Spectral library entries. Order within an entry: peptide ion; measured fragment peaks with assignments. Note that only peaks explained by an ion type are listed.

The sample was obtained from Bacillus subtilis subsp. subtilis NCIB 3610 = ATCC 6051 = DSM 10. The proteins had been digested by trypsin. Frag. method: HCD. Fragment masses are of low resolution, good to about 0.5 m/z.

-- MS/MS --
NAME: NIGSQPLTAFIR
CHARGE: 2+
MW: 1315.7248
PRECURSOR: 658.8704
         m/z       I(rel)   assignment
======================================
      211.14            9       b2-NH3
      228.21           60           b2
      268.14            9       b3-NH3
      285.16           15           b3
      288.12            6           y2
      344.20            7           a4
      354.14            9       b4-H2O
      409.23           10        y7^2+
      435.10           12           y3
      482.26           10       b5-H2O
      500.23            7           b5
      506.22           11           y4
      607.20           15           y5
      720.29            7           y6
      800.35            9       y7-NH3
      817.38          100           y7
      818.43           29       y7 13C
      945.48           11           y8
     1032.51           16           y9
     1033.65            7       y9 13C
     1072.51            9      y10-NH3
     1089.55           84          y10
     1090.62           38      y10 13C
Confidence: very strong

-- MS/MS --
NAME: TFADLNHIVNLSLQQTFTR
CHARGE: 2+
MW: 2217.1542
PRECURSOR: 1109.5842
         m/z       I(rel)   assignment
======================================
      221.08           43           a2
      231.22           13       b2-H2O
      249.12           51           b2
      276.20           20           y2
      417.11           21       b4-H2O
      423.20           31           y3
      435.22           49           b4
      524.26           26           y4
      548.28           19           b5
      652.29           23           y5
      662.28           19           b6
      780.24           30           y6
      781.22           41       b7-H2O
      799.19          100           b7
      800.19           31       b7 13C
      836.11           28       y14^2+
      893.65           68           y7
      895.38           13       b8-NH3
      912.35           84           b8
      913.40           25       b8 13C
      980.43           73           y8
     1011.49           47           b9
     1093.38           54           y9
     1094.36           24       y9 13C
     1100.86           58 precursor-H2O^2+
     1125.52           16          b10
Confidence: very strong

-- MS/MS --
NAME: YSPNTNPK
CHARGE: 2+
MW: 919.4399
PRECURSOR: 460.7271
         m/z       I(rel)   assignment
======================================
      223.11           43           a2
      226.08            3       y2-H2O
      244.12            9           y2
      251.04           19           b2
      335.79          100        y6^2+
      358.18            4           y3
      379.14            6        y7^2+
      556.25            3       y5-NH3
      573.17           18           y5
      574.19            3       y5 13C
      653.27            3       y6-NH3
      670.26           72           y6
      671.29           17       y6 13C
      677.35            3           b6
      757.28           11           y7
      758.30            3       y7 13C
Confidence: very strong

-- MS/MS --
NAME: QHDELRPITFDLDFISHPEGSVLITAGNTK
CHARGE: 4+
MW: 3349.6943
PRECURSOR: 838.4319
         m/z       I(rel)   assignment
======================================
      248.09           53           y2
      249.02           73       b2-NH3
      266.13           11           b2
      344.12           14       y3-H2O
      353.05           13           a3
      362.21           11           y3
      364.14           32       b3-NH3
      381.11           14           b3
      402.18           10       y4-NH3
      419.23           29           y4
      490.18           29           y5
      493.19           25 b4-NH3 or y10-H2O^2+
      591.22           58           y6
      592.20           21       y6 13C
      762.25           19       b6-NH3
      782.22          100 y22-H2O^3+ or b13-H2O^2+
      817.42           24           y8
      818.33           13       y8 13C
      855.51           29   b14-H2O^2+
      943.48           25       y18^2+
     1057.55           12       y20^2+
     1060.56           27          y11
     1061.60           14      y11 13C
     1189.63           14          y12
Confidence: very strong

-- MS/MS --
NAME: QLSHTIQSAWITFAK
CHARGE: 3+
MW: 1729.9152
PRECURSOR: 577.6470
         m/z       I(rel)   assignment
======================================
      218.22           33           y2
      242.14            9           b2
      340.63           14        b6^2+
      365.22           33           y3
      466.18          100     y4 or b4
      549.18           19       b5-H2O
      550.22           40       b5-NH3
      551.29           11   b5-NH3 13C
      571.95           34 precursor-H2O^3+
      680.26           20           b6
      681.32            8       b6 13C
      765.35           75           y6
      836.38           17           y7
      923.38           35           y8
      966.48            8           b9
     1051.50           15           y9
Confidence: very strong